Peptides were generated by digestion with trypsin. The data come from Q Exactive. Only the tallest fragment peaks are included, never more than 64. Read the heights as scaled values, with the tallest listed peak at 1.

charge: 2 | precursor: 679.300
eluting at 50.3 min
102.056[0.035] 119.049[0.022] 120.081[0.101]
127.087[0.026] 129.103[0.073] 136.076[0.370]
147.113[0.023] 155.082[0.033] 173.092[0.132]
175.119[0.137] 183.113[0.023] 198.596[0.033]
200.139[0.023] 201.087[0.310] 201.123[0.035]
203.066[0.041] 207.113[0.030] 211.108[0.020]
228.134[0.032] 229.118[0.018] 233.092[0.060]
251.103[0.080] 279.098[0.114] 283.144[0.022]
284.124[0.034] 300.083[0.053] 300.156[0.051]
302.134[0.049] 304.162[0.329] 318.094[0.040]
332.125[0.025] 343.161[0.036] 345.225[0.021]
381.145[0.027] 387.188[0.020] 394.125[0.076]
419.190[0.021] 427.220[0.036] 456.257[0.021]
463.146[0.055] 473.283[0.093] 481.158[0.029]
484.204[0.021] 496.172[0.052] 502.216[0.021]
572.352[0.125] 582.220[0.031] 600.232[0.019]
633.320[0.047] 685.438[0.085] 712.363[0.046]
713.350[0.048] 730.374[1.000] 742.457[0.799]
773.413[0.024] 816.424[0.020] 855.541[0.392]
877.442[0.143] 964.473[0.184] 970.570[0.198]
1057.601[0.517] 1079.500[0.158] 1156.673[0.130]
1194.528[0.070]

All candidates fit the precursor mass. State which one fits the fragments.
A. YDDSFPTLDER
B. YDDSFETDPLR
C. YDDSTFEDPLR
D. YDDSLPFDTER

A; YDDSFPTLDER. b and y ions matched in the spectrum: 12 for A, 9 for B, 8 for C and 9 for D.

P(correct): 0.99
Marked peaks: 102.056 [E immonium] | 120.081 [F immonium] | 136.076 [Y immonium] | 175.119 [y1] | 201.123 [int(LD-28)] | 203.066 [int(DS)] | 229.118 [int(LD)] | 251.103 [a2] | 279.098 [b2] | 300.083 [int(DDS-18)] | 304.162 [y2] | 318.094 [int(DDS)] | 394.125 [b3] | 419.190 [y3] | 427.220 [int(PTLD)] | 463.146 [b4-18] | 481.158 [b4] | 633.320 [y5] | 712.363 [y6-18] | 713.350 [y6-17] | 730.374 [y6] | 877.442 [y7] | 964.473 [y8] | 1079.500 [y9] | 1194.528 [y10]
Looks chimeric with: AEVSDIGLVQAVR/2 at m/z 678.88, with 201.087 [b2] | 300.156 [b3] | 345.225 [y3] | 387.188 [b4] | 473.283 [y4] | 502.216 [b5] | 572.352 [y5] | 685.438 [y6] | 742.457 [y7] | 855.541 [y8] | 970.570 [y9] | 1057.601 [y10] | 1156.673 [y11]